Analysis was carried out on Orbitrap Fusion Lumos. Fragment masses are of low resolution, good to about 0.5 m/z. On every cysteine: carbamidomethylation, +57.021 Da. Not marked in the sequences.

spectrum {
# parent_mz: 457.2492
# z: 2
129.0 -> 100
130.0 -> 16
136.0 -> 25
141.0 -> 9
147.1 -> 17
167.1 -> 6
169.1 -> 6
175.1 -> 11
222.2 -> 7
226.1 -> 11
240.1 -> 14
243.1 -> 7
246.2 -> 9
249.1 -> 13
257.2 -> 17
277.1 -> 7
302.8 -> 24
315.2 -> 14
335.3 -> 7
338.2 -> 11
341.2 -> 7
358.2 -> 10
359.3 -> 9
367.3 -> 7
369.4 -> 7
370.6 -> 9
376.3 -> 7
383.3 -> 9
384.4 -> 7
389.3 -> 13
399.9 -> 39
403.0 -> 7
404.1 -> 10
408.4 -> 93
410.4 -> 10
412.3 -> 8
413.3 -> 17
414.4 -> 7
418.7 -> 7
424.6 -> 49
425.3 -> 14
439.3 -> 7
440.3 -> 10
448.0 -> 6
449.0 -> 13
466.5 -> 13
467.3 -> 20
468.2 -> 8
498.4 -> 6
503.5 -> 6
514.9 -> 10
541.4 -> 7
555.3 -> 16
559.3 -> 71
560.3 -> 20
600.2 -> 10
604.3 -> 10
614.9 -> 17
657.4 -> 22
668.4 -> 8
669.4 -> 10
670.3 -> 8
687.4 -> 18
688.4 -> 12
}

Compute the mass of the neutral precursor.
Neutral mass: 912.484 Da; formula: (m/z − 1.00728) × 2.

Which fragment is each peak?
* 147.1 = y1+
* 246.2 = y2+
* 413.3 = y3+
* 560.3 = y4+
* 657.4 = y5+
* 257.2 = b2+
* 668.4 = b5+
* 315.2 = y3-H3PO4+
* 559.3 = y5-H3PO4+
* 687.4 = y6-H3PO4+
* 240.1 = b2-NH3+
* 669.4 = b6-H3PO4+
* 408.4 = p-H3PO4++
* 414.4 = y3+ iso1

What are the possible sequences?
KKPFS[Phospho]VK (confidence 99%)